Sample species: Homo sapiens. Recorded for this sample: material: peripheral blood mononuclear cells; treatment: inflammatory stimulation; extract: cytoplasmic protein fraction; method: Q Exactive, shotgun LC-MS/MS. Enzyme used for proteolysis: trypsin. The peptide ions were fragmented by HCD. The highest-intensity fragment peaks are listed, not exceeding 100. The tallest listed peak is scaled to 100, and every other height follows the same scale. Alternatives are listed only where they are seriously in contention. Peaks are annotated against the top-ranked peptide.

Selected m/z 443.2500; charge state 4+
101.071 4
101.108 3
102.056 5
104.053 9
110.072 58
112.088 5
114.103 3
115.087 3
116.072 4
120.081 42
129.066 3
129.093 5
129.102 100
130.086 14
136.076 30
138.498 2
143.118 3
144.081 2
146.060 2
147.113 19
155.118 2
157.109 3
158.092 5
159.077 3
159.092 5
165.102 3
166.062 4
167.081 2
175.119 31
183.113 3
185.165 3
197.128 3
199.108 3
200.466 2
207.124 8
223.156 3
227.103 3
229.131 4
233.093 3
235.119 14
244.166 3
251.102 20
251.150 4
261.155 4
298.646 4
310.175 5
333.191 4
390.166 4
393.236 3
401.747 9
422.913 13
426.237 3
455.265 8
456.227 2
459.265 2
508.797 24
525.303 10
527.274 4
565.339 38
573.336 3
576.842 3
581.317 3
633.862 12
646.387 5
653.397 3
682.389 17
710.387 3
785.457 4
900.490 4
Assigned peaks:
a1 101.108
immonium H 110.072
immonium R-NH3 112.088
immonium Y 136.076
y1-H2O 157.109
y1-NH3 158.092
y1 175.119
int(PH-CO) 207.124
int(HL-CO) 223.156
b2-NH3 227.103
y2-NH3 229.131
int(PH) 235.119
int(HL) 251.150
b3-NH3 390.166
y7-NH3^2+ 393.236
y7^2+ 401.747
y11^3+ 422.913
y12^3+ 455.265
y8^2+ 459.265
y9^2+ 508.797
y10^2+ 565.339
y11^2+ 633.862
y6 646.387
y12^2+ 682.389
y7-NH3 785.457
y8-NH3 900.490
Sequence: KDYPHLVDRTTVVAR 90%
PTMs: none
Formula: C78H128N24O23
Error: +7.0 ppm
Intensity explained: 49%
Backbone bonds with an ion: 8 of 14